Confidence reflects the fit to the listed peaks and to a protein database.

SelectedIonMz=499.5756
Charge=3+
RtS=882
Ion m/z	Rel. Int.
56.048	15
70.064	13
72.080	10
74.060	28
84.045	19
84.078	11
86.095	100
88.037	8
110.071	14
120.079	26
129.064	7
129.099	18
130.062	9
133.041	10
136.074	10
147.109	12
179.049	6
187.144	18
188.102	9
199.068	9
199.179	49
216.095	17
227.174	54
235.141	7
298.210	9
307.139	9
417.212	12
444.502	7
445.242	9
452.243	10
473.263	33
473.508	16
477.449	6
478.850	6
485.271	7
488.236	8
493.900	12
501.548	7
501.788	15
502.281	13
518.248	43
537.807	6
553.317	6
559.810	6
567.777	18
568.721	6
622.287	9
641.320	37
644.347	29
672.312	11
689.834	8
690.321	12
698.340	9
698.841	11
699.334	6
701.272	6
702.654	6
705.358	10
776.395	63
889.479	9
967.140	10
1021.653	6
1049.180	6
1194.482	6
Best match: TNFVYHLSDLC(cam)K
Posterior probability: 99%
Other candidates: none
Modified residues: carbamidomethylation on C11
Chemical formula: C67H101N17O20S
Precursor error: -5.3 ppm
Backbone bonds with an ion: 7 of 11
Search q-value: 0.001
Order not fixed by the main ion series: Y5-L7, S8-L10
Fragment annotation: 72.080 [imm V]; 74.060 [y1 2+]; 86.095 [imm L/I]; 88.037 [imm D]; 110.071 [imm H]; 120.079 [imm F]; 136.074 [imm Y]; 188.102 [a2]; 199.068 [b2-NH3]; 216.095 [b2]; 307.139 [y2]; 493.900 [precursor-NH3 3+]; 518.248 [y8 2+]; 567.777 [y9 2+]; 622.287 [y5]; 641.320 [y10 2+]; 689.834 [y11-NH3 2+]; 698.340 [y11 2+]; 698.841 [y11 2+ iso1]

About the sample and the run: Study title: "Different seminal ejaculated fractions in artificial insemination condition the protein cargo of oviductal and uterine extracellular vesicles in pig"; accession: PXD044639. The analysed material came from Sus scrofa domesticus. Recorded for this sample: strain: Large White x Landrace crossbred sows; time: day 6 after onset of estrus or insemination; method: Agilent 6550 Q-TOF, reversed-phase C18, positive ESI, auto MS/MS. Proteins were proteolysed with trypsin. Fragmentation type: CID.